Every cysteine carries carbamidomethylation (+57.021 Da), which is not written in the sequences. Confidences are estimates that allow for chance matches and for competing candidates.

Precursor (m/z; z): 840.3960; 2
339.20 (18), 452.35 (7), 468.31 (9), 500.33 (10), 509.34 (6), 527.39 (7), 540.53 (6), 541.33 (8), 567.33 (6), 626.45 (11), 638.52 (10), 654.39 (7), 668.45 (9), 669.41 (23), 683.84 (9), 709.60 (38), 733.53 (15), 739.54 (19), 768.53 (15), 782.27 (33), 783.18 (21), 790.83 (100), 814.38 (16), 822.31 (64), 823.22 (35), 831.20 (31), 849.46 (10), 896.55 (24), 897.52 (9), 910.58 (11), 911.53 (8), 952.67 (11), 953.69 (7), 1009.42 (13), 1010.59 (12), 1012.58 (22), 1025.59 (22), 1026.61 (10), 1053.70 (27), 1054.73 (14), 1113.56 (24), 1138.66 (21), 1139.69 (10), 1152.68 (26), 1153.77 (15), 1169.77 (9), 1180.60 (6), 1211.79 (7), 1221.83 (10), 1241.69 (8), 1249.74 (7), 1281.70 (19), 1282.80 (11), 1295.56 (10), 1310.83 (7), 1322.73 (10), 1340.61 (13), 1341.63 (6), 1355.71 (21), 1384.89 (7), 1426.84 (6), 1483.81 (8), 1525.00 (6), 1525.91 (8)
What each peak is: 500.33 y4; 849.46 y7; 1012.58 y8; 1113.56 y9; 1241.69 y10; 1355.71 y11; 1483.81 y12; 790.83 y13(2+); 567.33 b5; 668.45 b6; 1180.60 b10; 1295.56 b11; 1426.84 b12; 1525.91 b13; 814.38 b7-NH3; 831.20 parent-H2O(2+)
Candidate: VPQNQTYSFDDMVK(+8.01)
ID confidence: confident
Modifications: a heavy SILAC label on K14
Share of listed intensity explained: 29%
Bond coverage: 11 of 13
Source protein: Glutamate--tRNA ligase (gltX, A6QEI0)
Organism: Staphylococcus aureus
Neutral mass: 1678.777 Da
Order not fixed by the main ion series: S8-D10

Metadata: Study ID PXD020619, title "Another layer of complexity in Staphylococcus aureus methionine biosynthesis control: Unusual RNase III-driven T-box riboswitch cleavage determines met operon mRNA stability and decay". The sample comes from Staphylococcus aureus subsp. aureus str. Newman. Sample details: strain: Newman; material: cells; medium: chemically defined medium without methionine; treatment: methionine addition after methionine deprivation; dose: 10 mM methionine. Digestion was done with trypsin. Fragments were measured at unit resolution, so match them within 0.5 m/z.